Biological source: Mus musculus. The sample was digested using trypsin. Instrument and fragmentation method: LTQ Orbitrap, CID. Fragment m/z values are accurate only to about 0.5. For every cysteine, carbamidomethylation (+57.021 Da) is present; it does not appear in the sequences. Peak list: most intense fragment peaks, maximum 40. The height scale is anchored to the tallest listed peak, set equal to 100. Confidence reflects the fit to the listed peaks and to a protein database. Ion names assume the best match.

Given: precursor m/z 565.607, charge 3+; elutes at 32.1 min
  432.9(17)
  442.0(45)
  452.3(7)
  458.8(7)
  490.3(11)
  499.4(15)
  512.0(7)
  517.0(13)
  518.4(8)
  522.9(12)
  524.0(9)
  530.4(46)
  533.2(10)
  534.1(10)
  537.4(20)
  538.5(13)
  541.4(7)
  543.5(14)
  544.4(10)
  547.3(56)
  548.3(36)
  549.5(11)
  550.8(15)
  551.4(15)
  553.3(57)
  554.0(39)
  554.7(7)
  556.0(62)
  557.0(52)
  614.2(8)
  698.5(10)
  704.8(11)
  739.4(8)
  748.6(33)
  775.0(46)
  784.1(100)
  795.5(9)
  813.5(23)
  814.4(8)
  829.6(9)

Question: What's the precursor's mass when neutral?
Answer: It is 1693.799 Da, since (m/z − 1.00728) × 3 gives that value.

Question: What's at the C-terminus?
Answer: K = lysine.

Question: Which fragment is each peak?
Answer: {"442.0": "y7²⁺", "490.3": "b11-H2O²⁺ or y8-H2O²⁺", "551.4": "y4", "698.5": "y5 or b8", "704.8": "y12²⁺", "739.4": "y13-H2O²⁺", "748.6": "y13²⁺", "775.0": "b15²⁺", "784.1": "y14²⁺", "813.5": "b9", "814.4": "b9 iso1"}

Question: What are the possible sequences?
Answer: {"GAASKPADDPSM[Oxidation]YQLK": "99%"}